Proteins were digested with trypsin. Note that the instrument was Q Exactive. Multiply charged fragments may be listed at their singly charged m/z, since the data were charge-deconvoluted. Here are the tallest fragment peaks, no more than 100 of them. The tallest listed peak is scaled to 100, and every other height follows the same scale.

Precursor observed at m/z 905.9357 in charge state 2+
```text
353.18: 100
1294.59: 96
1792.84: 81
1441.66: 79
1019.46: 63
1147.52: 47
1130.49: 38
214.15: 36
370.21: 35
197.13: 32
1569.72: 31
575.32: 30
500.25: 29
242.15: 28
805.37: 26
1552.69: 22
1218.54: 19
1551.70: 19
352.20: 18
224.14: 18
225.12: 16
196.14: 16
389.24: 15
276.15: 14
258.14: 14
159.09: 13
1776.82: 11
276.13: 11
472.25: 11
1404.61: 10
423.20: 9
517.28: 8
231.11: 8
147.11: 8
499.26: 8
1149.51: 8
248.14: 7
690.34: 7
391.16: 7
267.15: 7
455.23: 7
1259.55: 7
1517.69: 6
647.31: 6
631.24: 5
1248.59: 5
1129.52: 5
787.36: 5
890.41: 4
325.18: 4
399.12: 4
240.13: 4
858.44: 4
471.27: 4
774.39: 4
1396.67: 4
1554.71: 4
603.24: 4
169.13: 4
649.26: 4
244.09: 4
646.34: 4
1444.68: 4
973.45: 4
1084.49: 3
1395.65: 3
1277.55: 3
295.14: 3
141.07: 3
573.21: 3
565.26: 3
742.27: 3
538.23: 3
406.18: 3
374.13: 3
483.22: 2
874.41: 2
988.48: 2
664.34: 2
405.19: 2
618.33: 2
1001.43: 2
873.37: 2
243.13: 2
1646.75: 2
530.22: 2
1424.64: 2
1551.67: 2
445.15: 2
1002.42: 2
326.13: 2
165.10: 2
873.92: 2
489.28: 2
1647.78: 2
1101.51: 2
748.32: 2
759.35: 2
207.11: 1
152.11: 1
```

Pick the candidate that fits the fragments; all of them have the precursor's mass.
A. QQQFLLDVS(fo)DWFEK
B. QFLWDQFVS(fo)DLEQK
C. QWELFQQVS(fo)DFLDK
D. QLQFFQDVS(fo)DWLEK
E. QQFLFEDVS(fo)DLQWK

Answer: D
b and y ions matched to peaks: 2 for A, 3 for B, 1 for C, 15 for D and 5 for E.

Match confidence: 90%
Fragment annotation: b(3)-NH3 (353.18), y(10) (1294.59), y(11) (1441.66), y(8) (1019.46), y(9) (1147.52), y(9)-NH3 (1130.49), a(2) (214.15), b(3) (370.21), y(12) (1569.72), y(4) (575.32), b(4)-NH3 (500.25), b(2) (242.15), y(6) (805.37), y(12)-NH3 (1552.69), b(10)-H2O (1218.54), y(12)-H2O (1551.70), b(3)-H2O (352.20), b(2)-H2O (224.14), b(2)-NH3 (225.12), y(3) (389.24), y(2) (276.15), y(2)-H2O (258.14), imm(W) (159.09), internal-QF (276.13), b(11)-H2O (1404.61), internal-QFF (423.20), b(4) (517.28), y(1) (147.11), b(4)-H2O (499.26), internal-QF-CO (248.14), y(5) (690.34), internal-FQD (391.16), internal-FF-CO (267.15), b(12)-H2O (1517.69), b(5)-NH3 (647.31), y(9)-H2O (1129.52), y(6)-H2O (787.36), b(6)-H2O (774.39), internal-QD (244.09), b(5)-H2O (646.34), y(10)-NH3 (1277.55), internal-FF (295.14), y(9)-H2O++ (565.26), internal-FFQD (538.23), b(8)-H2O (988.48), b(5) (664.34), internal-LE (243.13), b(13)-H2O (1646.75), internal-S(fo)DWL (530.22), y(11)-NH3 (1424.64), internal-DVS(fo)D (445.15), a(4) (489.28)